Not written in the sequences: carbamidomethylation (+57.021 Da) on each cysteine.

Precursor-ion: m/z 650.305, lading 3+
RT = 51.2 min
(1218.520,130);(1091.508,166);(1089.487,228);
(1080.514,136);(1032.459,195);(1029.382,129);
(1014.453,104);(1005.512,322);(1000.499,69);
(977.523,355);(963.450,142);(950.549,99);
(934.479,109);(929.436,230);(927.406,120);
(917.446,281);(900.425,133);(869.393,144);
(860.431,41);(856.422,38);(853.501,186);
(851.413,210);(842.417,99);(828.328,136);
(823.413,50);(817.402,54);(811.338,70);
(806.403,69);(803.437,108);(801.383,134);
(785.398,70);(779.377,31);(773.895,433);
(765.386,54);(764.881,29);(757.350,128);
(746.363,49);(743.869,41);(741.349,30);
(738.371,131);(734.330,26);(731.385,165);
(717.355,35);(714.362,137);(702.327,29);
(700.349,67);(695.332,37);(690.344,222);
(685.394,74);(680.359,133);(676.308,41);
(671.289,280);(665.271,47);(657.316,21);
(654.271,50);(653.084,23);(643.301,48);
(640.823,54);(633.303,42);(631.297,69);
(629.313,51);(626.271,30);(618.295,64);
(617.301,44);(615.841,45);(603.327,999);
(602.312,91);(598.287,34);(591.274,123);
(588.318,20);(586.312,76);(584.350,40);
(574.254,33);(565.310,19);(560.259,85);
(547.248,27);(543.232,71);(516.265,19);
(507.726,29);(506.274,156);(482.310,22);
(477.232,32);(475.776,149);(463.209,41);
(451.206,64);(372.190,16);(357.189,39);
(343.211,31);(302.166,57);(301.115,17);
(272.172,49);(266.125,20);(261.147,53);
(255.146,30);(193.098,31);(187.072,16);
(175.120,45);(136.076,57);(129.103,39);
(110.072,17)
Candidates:
1. GYGQHQPTYGEQPYAPR 99%
PTMs: none
Calculated mass: 1947.8864 Da
Intensity explained: 40%
Cleavages seen: 11 of 16
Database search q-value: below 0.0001
From protein: Putative transmembrane protein (BN1205_007120, A0A125YW60)
Position in protein: 822-838
Organism: Toxoplasma gondii
Precursor neutral mass: 1947.893 Da
Residues the ladder does not order: G1-H5, P7-T8
Fragment matches:
y5 603.327
y8 917.446
b6 671.289
b10 1089.487
b9 1032.459
y6 731.385
y4 506.274
b8 869.393
y6-NH3 714.362
y9 1080.514
y8-NH3 900.425
b11 1218.520
b9-H2O 1014.453
y7-H2O 842.417
b5 543.232
y11-NH3(2+) 631.297
int. GQHQ 451.206
immonium Y 136.076
y5(2+) 302.166
b6-NH3 654.271
y2 272.172
a6 643.301
y1 175.120
y7 860.431
y12-NH3(2+) 695.332
y3 343.211
a2 193.098
y2-NH3 255.146
b9-H2O(2+) 507.726
int. QH 266.125
immonium H 110.072
int. GE 187.072

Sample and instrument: The study covers Homo sapiens and Toxoplasma gondii RH. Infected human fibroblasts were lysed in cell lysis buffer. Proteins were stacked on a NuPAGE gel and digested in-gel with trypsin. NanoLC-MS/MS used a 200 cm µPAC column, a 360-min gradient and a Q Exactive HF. The sample: strain: RH AP2XII-1 mAID / AP2XI-2 mAID; material: infected human foreskin fibroblast cells; genotype: AP2XII-1 and AP2XI-2 conditional double knockdown (auxin-inducible degron); treatment: indole-3-acetic acid (AP2 depletion); time: 48 h; medium: DMEM with 10% fetal bovine serum. Proteins were cut into peptides with trypsin. The peptides were measured on Q Exactive HF.